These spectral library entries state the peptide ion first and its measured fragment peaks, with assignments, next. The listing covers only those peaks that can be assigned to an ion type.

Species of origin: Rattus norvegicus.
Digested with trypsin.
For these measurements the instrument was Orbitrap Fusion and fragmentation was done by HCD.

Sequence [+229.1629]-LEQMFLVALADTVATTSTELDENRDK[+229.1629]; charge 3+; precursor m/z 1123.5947
120.081,0.24 (imm(F))
157.133,0.08 (internal AL-CO)
185.128,0.06 (internal AL)
230.170,0.55 (intact tag)
270.108,0.06 (internal ADT-H2O)
284.197,0.05 (internal LVA)
288.119,0.05 (internal ADT)
300.155,0.05 (internal LAD)
315.259,0.12 (a1)
343.254,0.18 (b1)
376.276,0.24 (y1)
381.227,0.08 (y4²⁺)
444.302,0.09 (a2)
445.749,0.13 (y5²⁺)
472.297,0.30 (b2)
491.303,0.08 (y2)
572.361,0.11 (a3)
600.356,0.56 (b3)
703.401,0.14 (a4)
731.396,0.84 (b4)
744.421,0.06 (y4-NH3)
761.447,0.12 (y4)
850.470,0.17 (a5)
873.464,0.08 (y5-NH3)
878.464,1.00 (b5)
890.489,0.22 (y5)
963.554,0.10 (a6)
991.548,0.91 (b6)
1005.516,0.05 (y6)
1090.617,0.36 (b7)
1118.599,0.08 (y7)
1161.653,0.28 (b8)
1274.737,0.05 (b9)
1435.721,0.06 (y10)
1536.768,0.05 (y11)
Certainty: 99%

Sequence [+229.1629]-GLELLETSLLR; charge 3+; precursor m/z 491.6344
158.092,0.04 (y1-NH3)
175.119,0.17 (y1)
215.139,0.03 (internal LE-CO)
230.170,0.20 (intact tag)
243.134,0.03 (internal LE)
271.177,0.10 (y2-NH3)
287.192,0.09 (b1)
288.203,0.09 (y2)
372.282,0.10 (a2)
400.277,0.20 (b2)
401.287,0.06 (y3)
488.320,0.18 (y4)
501.324,0.18 (a3)
529.319,1.00 (b3)
589.367,0.32 (y5)
614.409,0.13 (a4)
642.404,0.63 (b4)
700.400,0.13 (y6-H2O)
718.410,0.29 (y6)
727.493,0.04 (a5)
755.487,0.09 (b5)
813.483,0.04 (y7-H2O)
831.494,0.06 (y7)
Certainty: 99%

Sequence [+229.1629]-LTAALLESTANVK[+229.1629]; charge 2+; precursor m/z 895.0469
173.092,0.03 (internal TA)
230.170,1.00 (intact tag)
244.129,0.05 (internal TAA)
315.259,0.21 (a1)
343.254,0.30 (b1)
357.213,0.04 (internal TAAL)
376.276,0.26 (y1)
416.308,0.05 (a2)
426.292,0.04 (b2-H2O)
444.302,0.31 (b2)
475.344,0.10 (y2)
487.344,0.12 (a3)
497.329,0.06 (b3-H2O)
515.339,0.40 (b3)
558.382,0.09 (a4)
586.376,0.55 (b4)
589.387,0.07 (y3)
660.424,0.07 (y4)
671.466,0.06 (a5)
699.460,0.37 (b5)
761.472,0.03 (y5)
812.544,0.12 (b6)
848.502,0.05 (y6)
941.586,0.10 (b7)
977.547,0.04 (y7)
1028.618,0.04 (b8)
1111.656,0.03 (b9-H2O)
Certainty: 99%

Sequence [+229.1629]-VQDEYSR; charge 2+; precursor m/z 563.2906
136.076,0.35 (imm(Y))
158.093,0.21 (y1-NH3)
175.119,0.42 (y1)
227.067,0.05 (internal DE-H2O)
230.171,0.59 (intact tag)
244.093,0.09 (internal QD)
245.078,0.05 (internal DE)
245.125,0.22 (y2-NH3)
251.103,0.04 (internal YS)
262.152,0.09 (y2)
301.245,0.24 (a1)
329.240,0.31 (b1)
373.137,0.11 (internal QDE)
408.189,0.10 (y3-NH3)
425.216,0.34 (y3)
457.299,0.21 (b2)
536.248,0.11 (y4-H2O)
554.258,0.74 (y4)
554.287,0.11 (p-H2O²⁺)
572.326,1.00 (b3)
669.286,0.10 (y5)
673.374,0.23 (a4)
701.369,0.78 (b4)
779.334,0.07 (y6-H2O)
780.318,0.08 (y6-NH3)
797.344,0.22 (y6)
836.437,0.16 (a5)
864.432,0.19 (b5)
Certainty: 99%

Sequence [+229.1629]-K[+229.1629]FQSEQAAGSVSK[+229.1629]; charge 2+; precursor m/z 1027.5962
230.170,1.00 (intact tag)
376.276,0.21 (y1)
416.177,0.05 (internal SEQA)
463.308,0.24 (y2)
559.434,0.21 (a1)
562.377,0.07 (y3)
587.428,0.50 (b1)
639.367,0.08 (b7²⁺)
649.409,0.08 (y4)
703.398,0.05 (b9²⁺)
706.430,0.09 (y5)
706.504,0.07 (a2)
734.499,0.10 (b2)
777.467,0.12 (y6)
834.563,0.05 (a3)
848.508,0.08 (y7)
862.558,0.13 (b3)
1050.635,0.09 (a5)
1078.632,0.15 (b5)
1178.690,0.10 (a6)
1192.631,0.06 (y10)
1206.689,0.18 (b6)
1277.727,0.12 (b7)
1405.790,0.07 (b9)
Certainty: 99%

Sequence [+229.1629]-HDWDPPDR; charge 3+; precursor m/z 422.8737
158.092,0.10 (y1-NH3)
159.092,0.93 (imm(W))
175.119,0.86 (y1)
184.118,0.21 (b1²⁺)
185.092,0.06 (internal DP-CO)
213.087,0.12 (internal DP)
230.170,0.73 (intact tag)
241.632,0.12 (b2²⁺)
242.629,0.08 (y4²⁺)
273.119,0.15 (y2-NH3)
290.146,0.12 (y2)
339.235,0.20 (a1)
367.230,0.48 (b1)
370.173,0.24 (y3-NH3)
387.199,0.65 (y3)
466.241,0.17 (y4-H2O)
467.225,0.13 (y4-NH3)
482.257,1.00 (b2)
484.251,0.92 (y4)
783.363,0.10 (b4)
Certainty: 99%